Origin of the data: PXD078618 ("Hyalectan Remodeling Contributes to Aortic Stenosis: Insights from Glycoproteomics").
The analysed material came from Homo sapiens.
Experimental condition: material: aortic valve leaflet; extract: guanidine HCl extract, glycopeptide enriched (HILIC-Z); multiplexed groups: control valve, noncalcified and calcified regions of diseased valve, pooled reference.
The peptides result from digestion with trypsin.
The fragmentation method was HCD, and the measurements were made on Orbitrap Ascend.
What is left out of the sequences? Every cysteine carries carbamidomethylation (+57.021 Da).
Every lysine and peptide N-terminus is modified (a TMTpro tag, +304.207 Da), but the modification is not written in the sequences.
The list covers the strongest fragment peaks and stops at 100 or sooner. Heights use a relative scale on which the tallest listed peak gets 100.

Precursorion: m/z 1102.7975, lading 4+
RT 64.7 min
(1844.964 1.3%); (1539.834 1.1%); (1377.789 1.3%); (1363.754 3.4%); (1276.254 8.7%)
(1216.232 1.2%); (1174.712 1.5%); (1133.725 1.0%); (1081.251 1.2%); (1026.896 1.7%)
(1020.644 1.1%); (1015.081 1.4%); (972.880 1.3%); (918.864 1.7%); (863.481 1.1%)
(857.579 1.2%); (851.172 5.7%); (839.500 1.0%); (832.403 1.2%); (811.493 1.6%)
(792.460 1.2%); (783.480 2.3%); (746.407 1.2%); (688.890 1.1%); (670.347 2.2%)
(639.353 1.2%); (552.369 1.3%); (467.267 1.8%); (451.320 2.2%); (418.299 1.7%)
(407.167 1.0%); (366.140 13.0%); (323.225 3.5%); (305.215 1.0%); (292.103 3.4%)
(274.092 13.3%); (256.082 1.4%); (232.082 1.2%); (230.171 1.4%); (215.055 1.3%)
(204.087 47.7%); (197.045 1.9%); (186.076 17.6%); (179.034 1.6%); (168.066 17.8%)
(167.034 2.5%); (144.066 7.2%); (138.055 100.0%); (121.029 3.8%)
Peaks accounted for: no assignments
Assignment: no peptide assigned